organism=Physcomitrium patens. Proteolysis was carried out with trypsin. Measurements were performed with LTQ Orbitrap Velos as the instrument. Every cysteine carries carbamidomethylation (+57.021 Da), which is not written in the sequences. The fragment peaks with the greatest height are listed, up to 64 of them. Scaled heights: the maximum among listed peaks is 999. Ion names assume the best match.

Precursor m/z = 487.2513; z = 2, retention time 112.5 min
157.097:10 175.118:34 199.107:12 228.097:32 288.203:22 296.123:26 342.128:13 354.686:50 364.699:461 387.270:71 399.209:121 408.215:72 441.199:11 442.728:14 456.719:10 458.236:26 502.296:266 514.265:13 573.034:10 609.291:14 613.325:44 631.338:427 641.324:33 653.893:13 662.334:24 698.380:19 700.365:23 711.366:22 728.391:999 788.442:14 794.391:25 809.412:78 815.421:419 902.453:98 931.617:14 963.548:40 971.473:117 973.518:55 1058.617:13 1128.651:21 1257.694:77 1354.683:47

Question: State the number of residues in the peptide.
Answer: It has 9 residues.

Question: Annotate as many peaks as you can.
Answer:
175.118: y1 +R
288.203: y2 +L
387.270: y3 +V
502.296: y4 +D
631.338: y5 +E
728.391: y6 +P
364.699: y6²⁺
815.421: y7 +S
408.215: y7²⁺
902.453: y8 +S
613.325: y5-H2O
711.366: y6-NH3
399.209: y7-H2O²⁺
442.728: y8-H2O²⁺
228.097: b3-H2O
342.128: int. PED
441.199: int. PEDV

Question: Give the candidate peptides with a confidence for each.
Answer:
1. ASSPEDVLR (prob. 99%)

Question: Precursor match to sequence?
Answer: The expected m/z is 487.2511, making the error +0.4 ppm.

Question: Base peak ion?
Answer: The identity of the m/z 728.391 peak is y6: the last 6 residues (PEDVLR), charge 1+.